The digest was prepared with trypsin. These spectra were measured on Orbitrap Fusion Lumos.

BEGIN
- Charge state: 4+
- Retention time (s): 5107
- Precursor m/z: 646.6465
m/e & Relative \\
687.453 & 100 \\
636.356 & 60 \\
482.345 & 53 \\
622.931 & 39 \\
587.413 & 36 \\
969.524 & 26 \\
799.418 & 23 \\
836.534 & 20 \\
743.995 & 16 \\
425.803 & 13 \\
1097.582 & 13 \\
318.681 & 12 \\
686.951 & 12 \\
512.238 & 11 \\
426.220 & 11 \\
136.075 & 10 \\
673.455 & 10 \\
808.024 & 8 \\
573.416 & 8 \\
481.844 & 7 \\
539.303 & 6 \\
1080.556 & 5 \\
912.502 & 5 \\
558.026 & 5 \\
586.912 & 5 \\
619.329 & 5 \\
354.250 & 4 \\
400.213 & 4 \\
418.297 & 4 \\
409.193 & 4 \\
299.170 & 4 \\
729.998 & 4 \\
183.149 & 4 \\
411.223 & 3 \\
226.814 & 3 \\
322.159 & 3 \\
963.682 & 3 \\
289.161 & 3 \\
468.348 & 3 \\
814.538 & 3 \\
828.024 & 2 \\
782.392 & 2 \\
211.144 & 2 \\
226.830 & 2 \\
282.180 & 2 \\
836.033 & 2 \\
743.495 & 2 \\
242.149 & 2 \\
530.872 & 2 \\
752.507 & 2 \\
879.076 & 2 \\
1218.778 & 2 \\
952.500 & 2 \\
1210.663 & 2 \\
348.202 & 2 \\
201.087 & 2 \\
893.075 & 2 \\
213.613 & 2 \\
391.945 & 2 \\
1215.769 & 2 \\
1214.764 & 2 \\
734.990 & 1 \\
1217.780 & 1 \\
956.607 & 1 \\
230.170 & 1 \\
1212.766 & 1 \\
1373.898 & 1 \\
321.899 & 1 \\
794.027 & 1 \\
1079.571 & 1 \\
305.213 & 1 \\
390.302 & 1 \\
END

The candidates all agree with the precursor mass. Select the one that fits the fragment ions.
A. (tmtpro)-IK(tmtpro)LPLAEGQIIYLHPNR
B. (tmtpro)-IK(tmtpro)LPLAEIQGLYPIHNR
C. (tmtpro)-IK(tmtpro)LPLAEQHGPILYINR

Best fit: B
Matched b and y ions per candidate: 18 for A, 25 for B and 11 for C.

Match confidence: very high, 99%
Fragment assignments:
136.075  Imm-Y
183.149  internal-LP-CO
201.087  internal-AE
211.144  internal-LP
213.613  y3++
242.149  internal-IQ
282.180  internal-PLA
289.161  y2
299.170  internal-IQG
305.213  cleaved tag
318.681  y5++
348.202  internal-PIH
390.302  a1
400.213  y6++
409.193  y3-NH3
411.223  internal-PLAE
418.297  b1
425.803  b2++
426.220  y3
482.345  b3++
530.872  b4++
539.303  y4
587.413  b5++
619.329  y5-NH3
622.931  b6++
636.356  y5
687.453  b7++
734.990  b8-H2O++
743.995  b8++
782.392  y6-NH3
799.418  y6
808.024  b9++
828.024  b10-NH3++
836.534  b10++
893.075  b11++
912.502  y7
952.500  y8-NH3
963.682  b3
969.524  y8
1080.556  y9-NH3
1097.582  y9
1210.663  y10
1373.898  b7